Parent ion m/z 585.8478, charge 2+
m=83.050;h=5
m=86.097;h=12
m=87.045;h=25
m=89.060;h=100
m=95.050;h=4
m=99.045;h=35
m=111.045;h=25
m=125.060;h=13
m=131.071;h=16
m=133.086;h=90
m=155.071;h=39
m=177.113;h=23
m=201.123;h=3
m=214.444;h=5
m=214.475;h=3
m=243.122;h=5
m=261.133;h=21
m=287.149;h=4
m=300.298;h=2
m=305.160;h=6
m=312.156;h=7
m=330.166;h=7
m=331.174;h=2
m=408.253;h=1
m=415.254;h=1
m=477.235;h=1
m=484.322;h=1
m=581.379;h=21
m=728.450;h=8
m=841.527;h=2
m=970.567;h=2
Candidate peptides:
1. LSELFPIVPR (confidence 0.90)
Modifications: none | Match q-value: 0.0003 | Source protein: Erythrocyte membrane protein 3 (PF3D7_0201900, O96124) | Species: Plasmodium falciparum | Stretches of unproven order: L1-S2, I7-R10
Peak labels:
484.322: y4
581.379: y5
728.450: y6
841.527: y7
970.567: y8
201.123: b2
330.166: b3
312.156: b3-H2O
86.097: imm L/I

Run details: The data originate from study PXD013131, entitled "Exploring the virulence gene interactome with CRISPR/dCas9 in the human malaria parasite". The analysed material came from Plasmodium falciparum 3D7. The protease here was trypsin. MS/MS on Q Exactive HF-X, fragmentation by HCD.